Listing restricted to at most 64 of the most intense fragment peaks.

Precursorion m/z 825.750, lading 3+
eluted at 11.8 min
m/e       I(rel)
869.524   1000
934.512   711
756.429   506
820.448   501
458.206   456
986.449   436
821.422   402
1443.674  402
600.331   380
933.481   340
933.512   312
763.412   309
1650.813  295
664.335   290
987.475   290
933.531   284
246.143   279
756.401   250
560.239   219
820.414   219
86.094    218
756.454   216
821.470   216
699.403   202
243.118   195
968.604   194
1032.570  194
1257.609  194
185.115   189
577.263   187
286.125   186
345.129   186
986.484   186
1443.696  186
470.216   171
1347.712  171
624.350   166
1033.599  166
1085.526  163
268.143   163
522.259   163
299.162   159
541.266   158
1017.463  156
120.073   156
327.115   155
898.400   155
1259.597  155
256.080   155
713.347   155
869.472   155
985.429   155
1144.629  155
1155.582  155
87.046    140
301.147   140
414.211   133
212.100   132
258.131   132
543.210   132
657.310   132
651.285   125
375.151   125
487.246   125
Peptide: ALDGTPNYANLGANAVLGVSM[+15.9949]ALAR, probability 90%
Calculated mass: 2474.2588 Da
Intensity explained: 23%
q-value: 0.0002
From protein: Enolase (eno, P48285)
Protein's organism: Helicobacter pylori
Neutral mass: 2474.228 Da
Explained peaks:
- Imm-L/I, 86.094
- y_12-H2O^2, 600.331
- y_6, 664.335
- y_7, 763.412
- y_8, 820.448
- y_9-CH4SO, 869.524
- y_9, 933.512
- b_10, 1017.463
- y_10, 1032.570
- b_15, 1443.696

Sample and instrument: Experimental condition: organism: Helicobacter pylori. Digestion: trypsin.